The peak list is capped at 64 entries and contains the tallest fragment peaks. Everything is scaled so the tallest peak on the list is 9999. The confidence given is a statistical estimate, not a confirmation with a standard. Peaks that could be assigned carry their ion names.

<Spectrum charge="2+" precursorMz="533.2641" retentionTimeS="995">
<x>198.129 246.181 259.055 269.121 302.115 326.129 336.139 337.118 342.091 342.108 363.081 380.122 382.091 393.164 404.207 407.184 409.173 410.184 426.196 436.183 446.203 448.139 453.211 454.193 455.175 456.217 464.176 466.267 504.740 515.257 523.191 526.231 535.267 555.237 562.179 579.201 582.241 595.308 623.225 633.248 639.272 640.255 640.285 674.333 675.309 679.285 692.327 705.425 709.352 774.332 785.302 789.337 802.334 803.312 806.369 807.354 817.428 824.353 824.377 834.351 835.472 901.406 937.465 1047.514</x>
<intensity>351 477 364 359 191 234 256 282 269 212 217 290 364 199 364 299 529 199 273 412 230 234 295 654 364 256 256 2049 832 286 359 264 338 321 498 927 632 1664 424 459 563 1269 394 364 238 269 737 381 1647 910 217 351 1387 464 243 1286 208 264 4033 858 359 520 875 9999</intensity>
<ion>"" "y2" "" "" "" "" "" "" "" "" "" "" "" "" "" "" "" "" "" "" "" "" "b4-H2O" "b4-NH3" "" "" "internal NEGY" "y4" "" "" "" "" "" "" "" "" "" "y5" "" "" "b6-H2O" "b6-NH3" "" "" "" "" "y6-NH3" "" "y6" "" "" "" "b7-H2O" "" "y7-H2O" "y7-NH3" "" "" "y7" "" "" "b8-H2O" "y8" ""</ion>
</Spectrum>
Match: QIDNEGYVK
Reliability: almost certain, 99%
Explained intensity: 40%
Bond coverage: 6 of 8
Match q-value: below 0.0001
Precursor neutral mass: 1064.514 Da
Residues the ladder does not order: G6-Y7, V8-K9

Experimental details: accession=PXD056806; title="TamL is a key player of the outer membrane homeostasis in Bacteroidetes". Organism of origin: Flavobacterium johnsoniae. Sample details: medium: CYE medium. Peptides were generated by digestion with trypsin. Mass spectrometer: timsTOF Pro.